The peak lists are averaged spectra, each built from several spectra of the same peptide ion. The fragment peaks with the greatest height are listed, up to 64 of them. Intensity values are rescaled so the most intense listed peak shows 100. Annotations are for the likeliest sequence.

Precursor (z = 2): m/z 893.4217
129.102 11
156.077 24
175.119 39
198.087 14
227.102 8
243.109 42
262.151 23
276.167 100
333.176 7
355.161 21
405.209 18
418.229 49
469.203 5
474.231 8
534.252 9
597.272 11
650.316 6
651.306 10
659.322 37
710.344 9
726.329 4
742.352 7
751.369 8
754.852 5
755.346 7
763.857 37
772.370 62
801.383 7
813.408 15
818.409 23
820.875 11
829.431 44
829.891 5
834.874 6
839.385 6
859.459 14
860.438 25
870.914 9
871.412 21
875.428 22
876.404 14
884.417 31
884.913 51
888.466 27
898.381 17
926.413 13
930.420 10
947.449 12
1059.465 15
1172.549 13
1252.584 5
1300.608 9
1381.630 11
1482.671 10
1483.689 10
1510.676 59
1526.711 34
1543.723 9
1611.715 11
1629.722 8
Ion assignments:
* 175.12 = y1 +R
* 276.17 = y2 +T
* 405.21 = y3 +E
* 534.25 = y4 +E
* 818.41 = y6 +QR
* 947.45 = y7 +E
* 474.23 = y7²⁺
* 659.32 = y10²⁺ +QLE
* 1543.72 = y12 +PE
* 772.37 = y12²⁺
* 243.11 = b2 +(cam)-AN
* 469.20 = b4 +PE
* 710.34 = b6 +QL
* 839.39 = b7 +E
* 1252.58 = b10 +EQR
* 1381.63 = b11 +E
* 1510.68 = b12 +E
* 1611.72 = b13 +T
* 801.38 = y6-NH3
* 930.42 = y7-NH3
* 1059.47 = y8-NH3
* 1172.55 = y9-NH3
* 1300.61 = y10-NH3
* 650.32 = y10-H2O²⁺
* 1526.71 = y12-NH3
* 763.86 = y12-NH3²⁺
* 820.88 = y13-NH3²⁺
* 1482.67 = a12
* 884.42 = parent-H2O²⁺
* 884.91 = parent-NH3²⁺
* 227.10 = internal PE
* 355.16 = internal PEQ
* 726.33 = internal PEQLEE
* 1483.69 = a12 M+1
Top candidate: (cam)-ANPEQLEEQREETR
Assignment confidence: very high, 99%
Alternatives: none in contention

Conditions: The material is from Escherichia coli. Fragmentation was done with HCD.